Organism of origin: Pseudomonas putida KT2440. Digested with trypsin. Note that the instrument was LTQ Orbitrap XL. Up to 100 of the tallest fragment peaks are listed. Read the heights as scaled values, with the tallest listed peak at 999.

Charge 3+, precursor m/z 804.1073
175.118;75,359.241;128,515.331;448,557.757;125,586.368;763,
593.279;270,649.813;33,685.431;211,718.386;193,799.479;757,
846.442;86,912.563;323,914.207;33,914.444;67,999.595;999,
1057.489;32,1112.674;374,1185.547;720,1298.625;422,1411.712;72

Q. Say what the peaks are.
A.
* 175.12 = y1
* 359.24 = y3
* 515.33 = y5
* 557.76 = b11²⁺
* 586.37 = y6
* 593.28 = b12²⁺
* 649.81 = b13²⁺
* 685.43 = y7
* 799.48 = y8
* 912.56 = y9
* 999.60 = y10
* 1057.49 = b10
* 1112.67 = y11
* 1185.55 = b12
* 1298.63 = b13
* 1411.71 = b14

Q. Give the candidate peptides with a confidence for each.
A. SEADRLGVNDGALLSLNVAGVALR (0.99)

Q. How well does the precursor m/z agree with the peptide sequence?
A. The expected m/z is 804.1065, making the error +1.0 ppm.